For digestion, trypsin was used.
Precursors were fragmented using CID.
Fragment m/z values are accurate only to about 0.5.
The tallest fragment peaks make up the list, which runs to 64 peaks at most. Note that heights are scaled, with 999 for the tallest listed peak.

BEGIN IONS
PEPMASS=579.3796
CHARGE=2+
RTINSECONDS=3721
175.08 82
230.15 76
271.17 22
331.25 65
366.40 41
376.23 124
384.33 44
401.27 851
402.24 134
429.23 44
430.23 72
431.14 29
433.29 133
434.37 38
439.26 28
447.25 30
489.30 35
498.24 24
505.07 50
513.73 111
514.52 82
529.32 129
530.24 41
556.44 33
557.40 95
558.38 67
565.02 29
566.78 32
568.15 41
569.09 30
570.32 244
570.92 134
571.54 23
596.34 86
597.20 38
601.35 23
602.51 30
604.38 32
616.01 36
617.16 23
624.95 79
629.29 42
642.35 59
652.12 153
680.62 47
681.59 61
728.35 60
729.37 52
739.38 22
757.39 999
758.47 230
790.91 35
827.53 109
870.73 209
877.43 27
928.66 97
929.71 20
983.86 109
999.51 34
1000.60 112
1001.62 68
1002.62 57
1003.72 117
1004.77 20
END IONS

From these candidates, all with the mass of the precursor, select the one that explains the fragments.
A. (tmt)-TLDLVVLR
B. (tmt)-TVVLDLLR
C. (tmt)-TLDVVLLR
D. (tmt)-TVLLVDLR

Pick B, (tmt)-TVVLDLLR. Matched b and y ions: 5 for A, 12 for B, 7 for C and 7 for D.

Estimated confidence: 90%
Identified fragments:
- 175.08: y1
- 271.17: y2-NH3
- 331.25: b1
- 384.33: y3-NH3
- 401.27: y3
- 430.23: b2
- 431.14: b2 isotope
- 498.24: y4-H2O
- 529.32: b3
- 530.24: b3 isotope
- 570.32: p-H2O++
- 629.29: y5
- 642.35: b4
- 728.35: y6
- 739.38: b5-H2O
- 757.39: b5
- 758.47: b5 isotope
- 827.53: y7